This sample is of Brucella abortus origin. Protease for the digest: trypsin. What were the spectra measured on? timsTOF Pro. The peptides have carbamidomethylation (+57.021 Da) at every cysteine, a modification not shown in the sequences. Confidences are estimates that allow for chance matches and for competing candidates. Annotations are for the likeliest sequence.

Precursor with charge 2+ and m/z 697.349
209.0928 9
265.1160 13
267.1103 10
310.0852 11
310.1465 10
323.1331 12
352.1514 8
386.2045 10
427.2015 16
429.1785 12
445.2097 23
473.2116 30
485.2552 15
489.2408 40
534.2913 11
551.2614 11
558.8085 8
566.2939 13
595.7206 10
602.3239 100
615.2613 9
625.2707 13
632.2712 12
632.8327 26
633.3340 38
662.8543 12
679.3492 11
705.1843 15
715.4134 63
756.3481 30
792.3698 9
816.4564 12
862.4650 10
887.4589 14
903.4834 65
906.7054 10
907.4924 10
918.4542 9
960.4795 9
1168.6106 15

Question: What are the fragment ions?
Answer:
489.2408  y4
602.3239  y5
715.4134  y6
816.4564  y7
903.4834  y8
632.8327  y11++
792.3698  b7
209.0928  b2-H2O
473.2116  b4-H2O
887.4589  b8-H2O
265.1160  internal-TY
352.1514  internal-TYS
633.3340  y11++ 13C

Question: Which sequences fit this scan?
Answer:
  EPTYSTIIDAQR (very strong)

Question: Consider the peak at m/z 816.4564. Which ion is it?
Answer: m/z 816.4564 corresponds to y7, i.e. the last 7 residues (TIIDAQR), charge 1+.

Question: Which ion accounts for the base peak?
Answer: m/z 602.3239 is labelled y5, which refers to the last 5 residues (IDAQR), charge 1+.

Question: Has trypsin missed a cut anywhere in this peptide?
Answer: No missed cleavages.